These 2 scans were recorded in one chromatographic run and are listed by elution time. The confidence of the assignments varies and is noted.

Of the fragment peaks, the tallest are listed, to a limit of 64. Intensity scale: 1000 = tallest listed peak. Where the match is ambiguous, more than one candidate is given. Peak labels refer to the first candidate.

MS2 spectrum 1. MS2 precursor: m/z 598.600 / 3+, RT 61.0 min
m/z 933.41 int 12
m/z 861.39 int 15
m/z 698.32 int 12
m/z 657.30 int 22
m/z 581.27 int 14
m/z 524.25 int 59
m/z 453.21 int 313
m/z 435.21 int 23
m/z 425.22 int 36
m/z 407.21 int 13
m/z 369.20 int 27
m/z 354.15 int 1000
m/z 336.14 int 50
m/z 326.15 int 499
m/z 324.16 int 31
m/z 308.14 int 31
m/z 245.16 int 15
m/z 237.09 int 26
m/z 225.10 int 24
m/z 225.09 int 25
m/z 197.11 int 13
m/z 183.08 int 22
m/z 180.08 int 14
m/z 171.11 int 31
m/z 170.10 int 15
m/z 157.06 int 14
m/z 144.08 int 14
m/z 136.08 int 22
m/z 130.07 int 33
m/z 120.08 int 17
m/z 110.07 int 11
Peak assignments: 369.20 [y2], 698.32 [y5], 861.39 [y6], 657.30 [b6], 933.41 [b8], 110.07 [imm H], 120.08 [imm F], 136.08 [imm Y]
Call: HGYIGEFEYVDDH(+57.02)R, probability 0.40
Precursor neutral mass: 1792.778 Da

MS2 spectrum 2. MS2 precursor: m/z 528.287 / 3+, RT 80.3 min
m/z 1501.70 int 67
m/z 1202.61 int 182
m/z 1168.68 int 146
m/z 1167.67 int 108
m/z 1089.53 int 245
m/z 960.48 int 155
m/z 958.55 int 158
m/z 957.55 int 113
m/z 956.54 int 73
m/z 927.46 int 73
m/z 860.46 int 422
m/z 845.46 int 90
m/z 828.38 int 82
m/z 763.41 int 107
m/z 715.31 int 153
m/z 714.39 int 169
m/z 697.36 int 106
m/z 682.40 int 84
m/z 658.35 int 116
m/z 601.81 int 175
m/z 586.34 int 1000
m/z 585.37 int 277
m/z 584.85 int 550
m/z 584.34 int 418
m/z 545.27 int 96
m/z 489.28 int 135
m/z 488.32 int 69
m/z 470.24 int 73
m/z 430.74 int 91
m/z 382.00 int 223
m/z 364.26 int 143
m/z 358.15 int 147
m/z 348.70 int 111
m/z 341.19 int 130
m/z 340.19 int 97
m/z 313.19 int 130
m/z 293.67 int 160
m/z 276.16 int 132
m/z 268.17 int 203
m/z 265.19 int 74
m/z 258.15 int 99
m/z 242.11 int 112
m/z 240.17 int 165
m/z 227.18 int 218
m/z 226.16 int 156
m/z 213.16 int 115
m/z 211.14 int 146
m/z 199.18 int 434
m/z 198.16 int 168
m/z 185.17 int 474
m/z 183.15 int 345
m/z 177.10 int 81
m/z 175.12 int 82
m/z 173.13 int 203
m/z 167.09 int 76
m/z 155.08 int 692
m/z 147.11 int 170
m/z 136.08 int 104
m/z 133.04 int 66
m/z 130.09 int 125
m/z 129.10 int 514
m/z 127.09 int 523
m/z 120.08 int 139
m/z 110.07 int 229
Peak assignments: 147.11 [y1], 276.16 [y2], 488.32 [y4], 682.40 [y5], 845.46 [y6], 960.48 [y7], 1089.53 [y8], 545.27 [y8 2+], 1202.61 [y9], 601.81 [y9 2+], 658.35 [y10 2+], 763.41 [y12 2+], 155.08 [b2], 268.17 [b3], 129.10 [y1-H2O], 130.09 [y1-NH3], 258.15 [y2-H2O], 127.09 [a2], 240.17 [a3], 110.07 [imm H], 136.08 [imm Y]
Call: GPILLEDYH(+57.02)LVEK, probability 0.75
Precursor neutral mass: 1581.839 Da

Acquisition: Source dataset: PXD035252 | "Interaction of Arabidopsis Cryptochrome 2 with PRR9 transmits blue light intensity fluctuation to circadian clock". Sample origin: Arabidopsis thaliana. Sample details: genotype: PRR9:PRR9-GFP transgenic; material: seedlings; treatment: blue light 40 µmol m-2 s-1; time: 5 h blue light from ZT0 (ZT5); medium: MS medium with 3% sucrose; extract: GFP-Trap immunoprecipitation of PRR9-GFP, on-bead trypsin digest. Enzymatic digestion was performed using trypsin. The measurements used Orbitrap Fusion Lumos as the mass spectrometer and HCD for fragmentation.